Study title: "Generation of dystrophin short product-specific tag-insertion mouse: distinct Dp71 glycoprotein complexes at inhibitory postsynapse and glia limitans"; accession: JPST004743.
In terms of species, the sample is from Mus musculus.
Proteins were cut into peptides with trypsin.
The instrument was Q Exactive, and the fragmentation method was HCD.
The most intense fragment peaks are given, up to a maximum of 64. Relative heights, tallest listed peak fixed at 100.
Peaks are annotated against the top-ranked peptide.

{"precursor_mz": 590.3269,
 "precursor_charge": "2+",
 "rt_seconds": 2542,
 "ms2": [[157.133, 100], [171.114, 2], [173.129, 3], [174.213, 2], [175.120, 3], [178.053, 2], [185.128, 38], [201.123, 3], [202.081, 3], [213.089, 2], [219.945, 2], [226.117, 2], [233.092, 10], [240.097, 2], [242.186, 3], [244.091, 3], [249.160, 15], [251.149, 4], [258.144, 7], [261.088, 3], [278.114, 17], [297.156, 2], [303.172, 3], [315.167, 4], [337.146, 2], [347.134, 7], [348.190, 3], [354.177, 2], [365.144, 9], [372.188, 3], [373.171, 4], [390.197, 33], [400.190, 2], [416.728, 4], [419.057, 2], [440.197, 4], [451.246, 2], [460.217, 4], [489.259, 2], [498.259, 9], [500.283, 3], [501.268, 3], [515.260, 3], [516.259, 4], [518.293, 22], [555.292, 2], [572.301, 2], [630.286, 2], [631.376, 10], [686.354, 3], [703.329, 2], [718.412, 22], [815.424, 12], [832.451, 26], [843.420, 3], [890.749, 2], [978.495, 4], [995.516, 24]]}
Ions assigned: y3 +NEK 390.197, y4 +K 518.293, y5 +I 631.376, y6 +S 718.412, y7 +N 832.451, y7^2 416.728, y8 +Y 995.516, y8^2 498.259, b2 +AL 185.128, b3 +Y 348.190, y2-H2O 258.144, y3-H2O 372.188, y3-NH3 373.171, y4-H2O 500.283, y4-NH3 501.268, y7-NH3 815.424, y8-NH3 978.495, y8-H2O^2 489.259, a2 157.133, internal SI-CO 173.129, internal SI 201.123, internal NS 202.081, internal IK 242.186, internal NE 244.091, internal YN 278.114, internal NSI-H2O 297.156, internal NSI 315.167, internal YNS-H2O 347.134, internal YNS 365.144
Best match: ALYNSIKNEK, probability 99%
PTMs: none
Calculated monoisotopic mass: 1178.6295 Da
Precursor mass error: +8.2 ppm
Share of listed intensity explained: 80%
Bond coverage: 6 of 9
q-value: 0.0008
Protein: PH and SEC7 domain-containing protein 3 (Psd3, Q2PFD7)
Precursor neutral mass: 1178.639 Da
Residues the ladder does not order: A1-L2, N8-K10